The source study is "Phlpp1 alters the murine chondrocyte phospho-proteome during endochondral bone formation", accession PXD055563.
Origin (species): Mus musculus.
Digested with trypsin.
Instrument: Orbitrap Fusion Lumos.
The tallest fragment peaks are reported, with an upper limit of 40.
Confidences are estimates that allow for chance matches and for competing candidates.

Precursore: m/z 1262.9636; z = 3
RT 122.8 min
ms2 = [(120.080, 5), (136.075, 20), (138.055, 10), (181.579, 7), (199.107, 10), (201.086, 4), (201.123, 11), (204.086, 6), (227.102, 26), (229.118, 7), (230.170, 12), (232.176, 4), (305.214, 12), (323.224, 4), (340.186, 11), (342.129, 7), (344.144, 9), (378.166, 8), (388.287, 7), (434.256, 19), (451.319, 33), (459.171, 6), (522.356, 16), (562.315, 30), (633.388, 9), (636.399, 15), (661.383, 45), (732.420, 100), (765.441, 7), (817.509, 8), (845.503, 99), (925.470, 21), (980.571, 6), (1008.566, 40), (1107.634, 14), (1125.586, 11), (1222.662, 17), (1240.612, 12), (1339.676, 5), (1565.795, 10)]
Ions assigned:
m/z 451.32: y1 +K(tmtpro)
m/z 522.36: y2 +A
m/z 636.40: y3 +N
m/z 765.44: y4 +E
m/z 925.47: y5 +C(cam)
m/z 1125.59: y7 +SI
m/z 1240.61: y8 +D
m/z 1339.68: y9 +V
m/z 434.26: b1 +(tmtpro)-E
m/z 562.32: b2 +Q
m/z 661.38: b3 +V
m/z 732.42: b4 +A
m/z 845.50: b5 +L
m/z 1008.57: b6 +Y
m/z 1107.63: b7 +V
m/z 1222.66: b8 +D
m/z 1565.80: b11 +LDD
m/z 633.39: a3
m/z 817.51: a5
m/z 980.57: a6
m/z 199.11: internal-PE-CO
m/z 201.09: internal-AE
m/z 201.12: internal-SI
m/z 227.10: internal-PE
m/z 229.12: internal-DL
m/z 340.19: internal-PEL
m/z 342.13: internal-DPE
m/z 344.14: internal-DLD
m/z 378.17: internal-YVD
m/z 459.17: internal-DLDD
m/z 136.08: imm(Y)
m/z 305.21: whole tag
Plausible peptides: {"(tmtpro)-EQVALYVDLDDIAEDDPELVDSIC(cam)ENAK(tmtpro)": "confident, 99%"}
PTMs: a TMTpro tag on the N-terminus, carbamidomethylation on C24 and a TMTpro tag on K28 | Error: -0.0 ppm | Backbone bonds with an ion: 17 of 27 | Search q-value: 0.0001 | Protein match: DNA replication licensing factor MCM7 (Mcm7, Q61881) | Measured neutral mass: 3785.869 Da | Residues the ladder does not order: L9-D11, I12-L19, S22-I23